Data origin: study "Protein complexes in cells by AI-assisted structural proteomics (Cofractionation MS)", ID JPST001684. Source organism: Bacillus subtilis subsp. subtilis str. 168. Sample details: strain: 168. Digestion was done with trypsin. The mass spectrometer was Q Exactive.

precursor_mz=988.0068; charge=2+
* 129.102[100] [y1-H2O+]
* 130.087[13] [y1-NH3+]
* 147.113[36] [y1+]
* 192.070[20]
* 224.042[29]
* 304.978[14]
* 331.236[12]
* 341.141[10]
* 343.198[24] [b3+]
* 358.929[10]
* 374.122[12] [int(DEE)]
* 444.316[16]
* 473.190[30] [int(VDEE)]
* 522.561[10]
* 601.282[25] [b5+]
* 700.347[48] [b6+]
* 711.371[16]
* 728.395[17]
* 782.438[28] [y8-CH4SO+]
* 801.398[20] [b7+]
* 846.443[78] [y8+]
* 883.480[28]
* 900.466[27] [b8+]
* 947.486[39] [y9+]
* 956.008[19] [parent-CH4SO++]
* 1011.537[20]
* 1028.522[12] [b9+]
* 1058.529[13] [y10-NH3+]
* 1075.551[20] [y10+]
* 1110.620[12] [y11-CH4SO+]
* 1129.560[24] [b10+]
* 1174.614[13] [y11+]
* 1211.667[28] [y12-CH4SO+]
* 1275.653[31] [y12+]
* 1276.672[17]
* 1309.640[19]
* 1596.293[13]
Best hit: KVDEEVTVQTPGGEM(ox)LVK (0.90)
Mods: oxidation on M15 | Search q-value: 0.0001 | Protein: Transcription elongation factor GreA (greA, P80240) | Species: Bacillus subtilis | Observed mass: 1973.999 Da